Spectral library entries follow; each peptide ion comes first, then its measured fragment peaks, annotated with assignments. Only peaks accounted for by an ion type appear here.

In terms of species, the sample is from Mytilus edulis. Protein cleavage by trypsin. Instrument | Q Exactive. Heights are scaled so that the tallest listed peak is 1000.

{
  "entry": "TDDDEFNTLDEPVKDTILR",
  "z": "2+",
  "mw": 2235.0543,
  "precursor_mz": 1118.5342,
  "mz_array": [175.118, 217.081, 245.075, 447.138, 502.337, 617.355, 745.457, 941.579, 1070.610, 1185.641, 1298.731, 1381.755, 1399.754, 1513.803, 1660.864],
  "intensity_array": [85, 59, 84, 105, 304, 127, 162, 1000, 514, 642, 471, 102, 250, 377, 112],
  "annotation": ["y1+", "b2+", "internal DE", "b4+", "y4+", "y5+", "y6+", "y8+", "y9+", "y10+", "y11+", "y12-H2O+", "y12+", "y13+", "y14+"]
}
Confidence in the match: 99%

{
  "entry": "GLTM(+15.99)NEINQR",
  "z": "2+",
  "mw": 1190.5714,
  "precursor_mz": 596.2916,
  "mz_array": [84.045, 86.097, 87.055, 101.071, 102.055, 143.117, 158.092, 171.112, 175.118, 187.144, 197.129, 200.137, 215.138, 228.133, 249.089, 254.149, 272.159, 286.151, 303.176, 400.195, 417.219, 530.302, 659.347, 756.360, 773.387, 856.428, 920.424, 957.469, 1021.463],
  "intensity_array": [275, 1000, 103, 112, 247, 560, 58, 200, 265, 175, 57, 46, 120, 47, 149, 159, 95, 52, 196, 43, 411, 507, 303, 150, 805, 210, 160, 225, 56],
  "annotation": ["imm. E-H2O", "imm. L/I", "imm. N", "imm. Q", "imm. E", "a2+", "y1-NH3+", "b2+", "y1+", "internal LT-CO", "internal LT-H2O", "internal IN-CO", "internal LT", "internal IN", "internal TM(+15.99)", "b3-H2O+", "b3+", "y2-NH3+", "y2+", "y3-NH3+", "y3+", "y4+", "y5+", "y6-NH3+", "y6+", "y7-CH4SO+", "y7+", "y8-CH4SO+", "y8+"]
}
Confidence in the match: 99%

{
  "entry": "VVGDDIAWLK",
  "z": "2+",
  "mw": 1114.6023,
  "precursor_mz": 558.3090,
  "mz_array": [84.081, 86.096, 129.102, 130.086, 147.112, 157.097, 159.091, 171.148, 199.143, 201.123, 229.117, 258.122, 260.196, 288.082, 300.156, 401.165, 415.183, 446.275, 517.314, 630.394, 860.445, 917.470, 1016.534],
  "intensity_array": [172, 621, 208, 64, 166, 21, 105, 1000, 181, 145, 26, 50, 114, 56, 29, 60, 23, 151, 139, 98, 62, 507, 75],
  "annotation": ["imm. K-NH3", "imm. L/I", "y1-H2O+", "y1-NH3+", "y1+", "internal VG", "imm. W", "a2+", "b2+", "internal DI-CO", "internal DI", "internal AW", "y2+", "internal GDD", "internal DIA", "internal GDDI", "internal DDIA", "y3+", "y4+", "y5+", "y7+", "y8+", "y9+"]
}
Confidence in the match: 99%

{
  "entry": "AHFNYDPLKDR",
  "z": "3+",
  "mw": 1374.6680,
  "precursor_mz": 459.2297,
  "mz_array": [110.071, 120.080, 136.075, 158.091, 175.118, 181.108, 183.148, 209.103, 211.143, 257.139, 262.117, 273.118, 285.133, 290.145, 314.691, 356.170, 401.213, 418.239, 442.219, 470.213, 510.756, 531.327, 540.206, 562.239, 611.349, 628.375, 633.276, 743.403, 748.299, 906.461],
  "intensity_array": [436, 571, 557, 70, 642, 246, 254, 859, 69, 69, 182, 38, 111, 163, 555, 230, 65, 664, 38, 217, 45, 580, 39, 47, 76, 1000, 104, 100, 144, 90],
  "annotation": ["imm. H", "imm. F", "imm. Y", "y1-NH3+", "y1+", "a2+", "internal PL-CO", "b2+", "internal PL", "internal HF-CO", "internal FN", "y2-NH3+", "internal HF", "y2+", "y5++", "b3+", "y3-NH3+", "y3+", "a4+", "b4+", "y8++", "y4+", "internal FNYD", "internal HFNY", "y5-NH3+", "y5+", "b5+", "y6+", "b6+", "y7+"]
}
Confidence in the match: 99%